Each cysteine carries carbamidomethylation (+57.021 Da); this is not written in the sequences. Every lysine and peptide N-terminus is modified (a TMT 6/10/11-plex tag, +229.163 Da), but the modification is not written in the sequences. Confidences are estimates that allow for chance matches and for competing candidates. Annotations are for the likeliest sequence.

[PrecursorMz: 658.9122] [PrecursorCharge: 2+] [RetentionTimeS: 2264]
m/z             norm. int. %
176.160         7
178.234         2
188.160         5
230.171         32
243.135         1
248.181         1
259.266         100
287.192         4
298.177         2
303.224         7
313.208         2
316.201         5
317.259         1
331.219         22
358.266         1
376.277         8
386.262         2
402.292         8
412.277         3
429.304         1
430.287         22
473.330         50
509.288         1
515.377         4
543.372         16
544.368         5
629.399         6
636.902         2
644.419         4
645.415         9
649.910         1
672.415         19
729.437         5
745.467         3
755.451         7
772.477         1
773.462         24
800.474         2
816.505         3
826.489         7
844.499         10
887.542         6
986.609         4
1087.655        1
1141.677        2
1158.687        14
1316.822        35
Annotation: 376.28 = y1 +K, 473.33 = y2 +P, 544.37 = y3 +A, 645.42 = y4 +T, 887.54 = y6 +IE, 986.61 = y7 +V, 331.22 = b1 +T, 430.29 = b2 +V, 543.37 = b3 +I, 672.42 = b4 +E, 773.46 = b5 +T, 844.50 = b6 +A, 358.27 = y1-H2O, 412.28 = b2-H2O, 755.45 = b5-H2O, 826.49 = b6-H2O, 303.22 = a1, 402.29 = a2, 515.38 = a3, 644.42 = a4, 745.47 = a5, 816.51 = a6, 649.91 = precursor-H2O++, 1316.82 = precursor, 243.14 = int IE, 230.17 = cleaved tag
Rank 1: TVIETAPK, confident, 99%
Mods: only the fixed ones; Elemental formula: C54[13C]8H107N11[15N]2O17; Calculated monoisotopic mass: 1315.8117 Da; Mass error: -1.4 ppm; Explained intensity: 65%; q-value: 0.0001; Neutral mass: 1315.810 Da; Order not fixed by the main ion series: none

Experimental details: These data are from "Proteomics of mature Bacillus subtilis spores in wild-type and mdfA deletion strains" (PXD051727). Sample from Bacillus subtilis PY79. Experimental condition: strain: PY79; material: mature spores; extract: high pH reversed-phase peptide fraction; fraction: 4. Digest: trypsin. Data acquired on Orbitrap Fusion.